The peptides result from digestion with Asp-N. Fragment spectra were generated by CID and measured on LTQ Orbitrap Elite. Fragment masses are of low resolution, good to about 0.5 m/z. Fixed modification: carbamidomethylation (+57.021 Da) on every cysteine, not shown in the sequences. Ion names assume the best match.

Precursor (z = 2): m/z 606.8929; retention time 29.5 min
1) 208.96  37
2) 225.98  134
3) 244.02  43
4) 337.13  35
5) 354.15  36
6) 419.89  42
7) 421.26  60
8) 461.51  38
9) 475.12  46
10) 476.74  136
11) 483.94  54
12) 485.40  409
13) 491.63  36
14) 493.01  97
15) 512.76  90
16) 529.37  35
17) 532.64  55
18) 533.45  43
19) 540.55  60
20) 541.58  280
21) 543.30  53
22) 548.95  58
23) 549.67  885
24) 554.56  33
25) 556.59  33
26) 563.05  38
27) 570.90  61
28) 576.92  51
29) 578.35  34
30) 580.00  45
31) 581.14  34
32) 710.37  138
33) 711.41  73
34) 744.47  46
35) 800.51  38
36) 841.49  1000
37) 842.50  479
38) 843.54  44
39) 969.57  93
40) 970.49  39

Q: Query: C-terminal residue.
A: It is leucine or isoleucine (L/I).

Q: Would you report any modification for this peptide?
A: None to report.

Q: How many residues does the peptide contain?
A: A total of 10 residues.

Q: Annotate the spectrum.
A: b2-H2O (225.98); b2 (244.02); b3-H2O (354.15); y8²⁺ (485.40); y4 (529.37); b9²⁺ (541.58); y9²⁺ (549.67); y6 (744.47); y7 (841.49); y7+i (842.50); y8 (969.57); y8+i (970.49)

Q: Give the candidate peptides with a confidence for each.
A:
1. DKKPSKRIKL (99%)

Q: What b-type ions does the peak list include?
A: b2 and b9.

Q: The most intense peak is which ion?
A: Peak at m/z 841.49, assigned y7: the last 7 residues (PSKRIKL), charge 1+.

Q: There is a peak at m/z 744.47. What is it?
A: m/z 744.47 is identified as y6, representing the last 6 residues (SKRIKL), charge 1+.